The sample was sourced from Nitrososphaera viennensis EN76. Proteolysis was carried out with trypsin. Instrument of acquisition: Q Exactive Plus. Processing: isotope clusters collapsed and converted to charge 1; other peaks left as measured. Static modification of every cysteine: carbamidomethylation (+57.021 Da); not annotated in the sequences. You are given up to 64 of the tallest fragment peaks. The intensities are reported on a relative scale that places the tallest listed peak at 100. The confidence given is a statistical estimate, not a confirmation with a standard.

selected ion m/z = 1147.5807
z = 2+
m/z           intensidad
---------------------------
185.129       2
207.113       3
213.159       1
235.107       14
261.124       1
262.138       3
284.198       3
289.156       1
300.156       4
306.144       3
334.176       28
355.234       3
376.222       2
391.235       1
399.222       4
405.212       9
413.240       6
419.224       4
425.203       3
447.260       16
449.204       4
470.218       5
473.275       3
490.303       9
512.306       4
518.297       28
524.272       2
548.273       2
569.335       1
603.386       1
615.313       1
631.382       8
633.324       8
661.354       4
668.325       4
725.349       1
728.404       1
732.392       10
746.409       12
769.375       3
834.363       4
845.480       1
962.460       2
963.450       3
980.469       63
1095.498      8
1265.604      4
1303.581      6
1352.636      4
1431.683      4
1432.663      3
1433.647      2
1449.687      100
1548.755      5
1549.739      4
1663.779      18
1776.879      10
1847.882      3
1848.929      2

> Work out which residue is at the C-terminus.
Lysine, K.

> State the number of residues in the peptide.
Residue count: 22.

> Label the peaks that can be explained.
y2+ 262.138
y3+ 425.203
y4+ 524.272
y6+ 668.325
y7+ 769.375
y9+ 980.469
y10+ 1095.498
y12+ 1265.604
y13+ 1352.636
y14+ 1449.687
y14++ 725.349
y15+ 1548.755
y16+ 1663.779
y17+ 1776.879
b2+ 235.107
b3+ 334.176
b4+ 447.260
b5+ 518.297
b6+ 631.382
b7+ 746.409
b8+ 845.480
y9-H2O+ 962.460
y9-NH3+ 963.450
y14-H2O+ 1431.683
y14-NH3+ 1432.663
b7-H2O+ 728.404
a2+ 207.113
a5+ 490.303
a6+ 603.386
int. LA 185.129
int. VL 213.159
int. VLA 284.198
int. AID 300.156
int. YVL 376.222
int. AIDV 399.222
int. LAID 413.240

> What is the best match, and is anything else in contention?
AYVLAIDVPSGLDPNTGSVYDK
Probability: 0.99

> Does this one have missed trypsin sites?
There are none.

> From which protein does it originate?
NAD(P)H-hydrate epimerase (nnrE, A0A060HGH1), residues 167 to 188.

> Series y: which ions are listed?
y2, y3, y4, y6, y7, y9, y10, y12, y13, y14, y15, y16 and y17.

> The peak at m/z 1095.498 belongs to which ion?
The peak at m/z 1095.498 is the ion y10+, which here means the last 10 residues (DPNTGSVYDK), charge 1+.